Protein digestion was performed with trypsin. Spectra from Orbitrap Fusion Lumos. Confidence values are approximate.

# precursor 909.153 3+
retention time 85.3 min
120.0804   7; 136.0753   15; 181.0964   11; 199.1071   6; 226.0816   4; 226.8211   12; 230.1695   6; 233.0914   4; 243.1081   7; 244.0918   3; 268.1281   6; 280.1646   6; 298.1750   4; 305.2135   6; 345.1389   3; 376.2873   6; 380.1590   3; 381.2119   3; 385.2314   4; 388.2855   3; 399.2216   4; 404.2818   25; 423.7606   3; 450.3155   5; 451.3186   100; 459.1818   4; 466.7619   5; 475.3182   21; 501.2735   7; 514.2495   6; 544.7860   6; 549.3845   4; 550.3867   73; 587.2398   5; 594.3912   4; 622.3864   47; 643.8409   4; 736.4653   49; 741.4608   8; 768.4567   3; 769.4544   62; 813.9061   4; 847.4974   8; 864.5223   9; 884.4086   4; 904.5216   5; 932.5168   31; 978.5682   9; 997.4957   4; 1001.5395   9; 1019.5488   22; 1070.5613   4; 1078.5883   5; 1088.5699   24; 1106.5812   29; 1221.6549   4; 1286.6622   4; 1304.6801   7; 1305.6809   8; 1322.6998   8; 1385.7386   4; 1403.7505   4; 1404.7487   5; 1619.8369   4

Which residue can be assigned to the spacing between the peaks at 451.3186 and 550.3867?
They sit 99.0681 apart, and that matches valine (V) (residue mass 99.0684).

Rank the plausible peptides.
[TMTpro]-VAFFYSSPTVTDQNQWVK[TMTpro]
How sure: firm
Alternatives: none in contention

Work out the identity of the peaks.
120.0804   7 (imm(F)); 136.0753   15 (imm(Y)); 181.0964   11 (int PT-H2O); 199.1071   6 (int PT); 226.0816   4 (n/a); 226.8211   12 (n/a); 230.1695   6 (n/a); 233.0914   4 (n/a); 243.1081   7 (int QN); 244.0918   3 (int DQ); 268.1281   6 (n/a); 280.1646   6 (int PTV-H2O); 298.1750   4 (int PTV); 305.2135   6 (tag ion); 345.1389   3 (int TDQ); 376.2873   6 (a1); 380.1590   3 (n/a); 381.2119   3 (n/a); 385.2314   4 (n/a); 388.2855   3 (n/a); 399.2216   4 (int PTVT); 404.2818   25 (b1); 423.7606   3 (n/a); 450.3155   5 (n/a); 451.3186   100 (y1); 459.1818   4 (int TDQN); 466.7619   5 (n/a); 475.3182   21 (b2); 501.2735   7 (n/a); 514.2495   6 (int PTVTD); 544.7860   6 (n/a); 549.3845   4 (n/a); 550.3867   73 (y2); 587.2398   5 (n/a); 594.3912   4 (a3); 622.3864   47 (b3); 643.8409   4 (n/a); 736.4653   49 (y3); 741.4608   8 (a4); 768.4567   3 (n/a); 769.4544   62 (b4); 813.9061   4 (n/a); 847.4974   8 (y4-NH3); 864.5223   9 (y4); 884.4086   4 (n/a); 904.5216   5 (a5); 932.5168   31 (b5); 978.5682   9 (y5); 997.4957   4 (n/a); 1001.5395   9 (b6-H2O); 1019.5488   22 (b6); 1070.5613   4 (n/a); 1078.5883   5 (a7); 1088.5699   24 (b7-H2O); 1106.5812   29 (b7); 1221.6549   4 (y7); 1286.6622   4 (b9-H2O); 1304.6801   7 (b9); 1305.6809   8 (y8-NH3); 1322.6998   8 (y8); 1385.7386   4 (b10-H2O); 1403.7505   4 (b10); 1404.7487   5 (y9-NH3); 1619.8369   4 (b12)